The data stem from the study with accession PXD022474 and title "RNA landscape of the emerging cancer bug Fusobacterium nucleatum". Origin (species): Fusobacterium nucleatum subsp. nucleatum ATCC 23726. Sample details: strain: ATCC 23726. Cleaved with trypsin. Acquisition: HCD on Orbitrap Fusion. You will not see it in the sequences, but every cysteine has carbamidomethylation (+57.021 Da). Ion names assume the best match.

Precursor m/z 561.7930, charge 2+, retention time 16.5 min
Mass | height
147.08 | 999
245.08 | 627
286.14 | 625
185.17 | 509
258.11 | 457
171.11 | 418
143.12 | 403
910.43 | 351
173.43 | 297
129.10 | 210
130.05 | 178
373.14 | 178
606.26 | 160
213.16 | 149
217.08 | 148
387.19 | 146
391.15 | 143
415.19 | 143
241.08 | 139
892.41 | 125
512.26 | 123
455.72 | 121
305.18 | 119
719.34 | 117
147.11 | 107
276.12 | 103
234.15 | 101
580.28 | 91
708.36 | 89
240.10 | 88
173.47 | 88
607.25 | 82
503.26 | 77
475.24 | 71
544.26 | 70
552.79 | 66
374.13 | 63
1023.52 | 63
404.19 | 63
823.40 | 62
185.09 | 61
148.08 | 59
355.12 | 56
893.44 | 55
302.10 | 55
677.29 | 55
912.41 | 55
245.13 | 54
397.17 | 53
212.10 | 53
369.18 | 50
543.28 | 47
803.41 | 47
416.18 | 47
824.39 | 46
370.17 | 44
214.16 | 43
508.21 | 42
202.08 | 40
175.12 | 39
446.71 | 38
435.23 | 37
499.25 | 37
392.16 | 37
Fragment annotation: 147.11 y1, 234.15 y2, 305.18 y3, 580.28 y5, 708.36 y6, 823.40 y7, 910.43 y8, 455.72 y8 2+, 1023.52 y9, 512.26 y9 2+, 213.16 b2, 129.10 y1-H2O, 892.41 y8-H2O, 446.71 y8-H2O 2+, 503.26 y9-H2O 2+, 185.17 a2, 552.79 precursor-H2O 2+, 404.19 internal KGW[Dioxidation]
Best hit: VLSDKGW[Dioxidation]ASK [good, 90%]
Mods: dioxidation on W7; Monoisotopic mass: 1121.5717 Da; Matched intensity: 26%; Bond coverage: 8 of 9; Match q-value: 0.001; Precursor neutral mass: 1121.571 Da